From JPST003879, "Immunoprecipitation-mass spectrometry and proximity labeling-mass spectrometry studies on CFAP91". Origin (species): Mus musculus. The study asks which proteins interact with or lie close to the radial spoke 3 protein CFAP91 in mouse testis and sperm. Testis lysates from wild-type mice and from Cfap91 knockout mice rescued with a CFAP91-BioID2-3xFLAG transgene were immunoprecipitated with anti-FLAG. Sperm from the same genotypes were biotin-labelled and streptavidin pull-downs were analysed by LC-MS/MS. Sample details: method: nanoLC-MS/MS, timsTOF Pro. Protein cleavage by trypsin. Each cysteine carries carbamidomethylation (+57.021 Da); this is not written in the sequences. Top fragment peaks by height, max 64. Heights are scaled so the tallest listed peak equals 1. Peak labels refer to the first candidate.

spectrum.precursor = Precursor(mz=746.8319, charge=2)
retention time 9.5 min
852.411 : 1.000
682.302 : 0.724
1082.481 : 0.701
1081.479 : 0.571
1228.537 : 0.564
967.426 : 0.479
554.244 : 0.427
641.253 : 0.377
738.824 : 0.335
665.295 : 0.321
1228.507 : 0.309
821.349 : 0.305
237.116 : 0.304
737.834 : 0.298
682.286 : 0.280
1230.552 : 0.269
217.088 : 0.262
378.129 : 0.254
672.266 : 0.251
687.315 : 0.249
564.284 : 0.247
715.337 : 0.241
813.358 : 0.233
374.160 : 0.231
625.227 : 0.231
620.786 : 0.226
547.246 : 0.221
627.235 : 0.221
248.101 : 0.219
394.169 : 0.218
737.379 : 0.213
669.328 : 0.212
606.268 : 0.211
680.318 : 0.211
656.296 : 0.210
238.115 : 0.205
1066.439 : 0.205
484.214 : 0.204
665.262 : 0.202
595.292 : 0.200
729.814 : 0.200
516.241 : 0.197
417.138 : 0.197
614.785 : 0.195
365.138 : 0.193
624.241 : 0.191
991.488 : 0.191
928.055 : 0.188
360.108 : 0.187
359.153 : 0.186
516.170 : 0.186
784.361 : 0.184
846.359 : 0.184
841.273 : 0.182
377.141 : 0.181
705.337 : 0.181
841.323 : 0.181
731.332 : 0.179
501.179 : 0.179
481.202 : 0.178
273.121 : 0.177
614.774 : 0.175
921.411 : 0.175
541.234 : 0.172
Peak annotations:
* 554.24 = y4
* 682.30 = y5
* 852.41 = y7
* 967.43 = y8
* 484.21 = y8^2
* 1081.48 = y9
* 541.23 = y9^2
* 1228.54 = y10
* 614.77 = y10^2
* 665.30 = y11^2
* 641.25 = b5
* 374.16 = y3-17
* 665.26 = y5-17
* 606.27 = y10-17^2
* 656.30 = y11-18^2
* 394.17 = b3-18
* 624.24 = b5-17
* 921.41 = b8-18
* 737.83 = prec-18^2
* 377.14 = internal-FND
* 1082.48 = y9 M+1
Likeliest peptide: YTFNDGLQYEDK - firm, 99%
Modifications: none; Molecular formula: C67H93N15O24; Precursor mass error: -1.7 ppm; Cleavages seen: 7 of 11; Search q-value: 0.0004; Source protein: MORN repeat-containing protein 5 (Morn5, Q9DAI9); Location: 68-79; Neutral mass: 1491.649 Da; Residues the ladder does not order: G6-L7, Y9-K12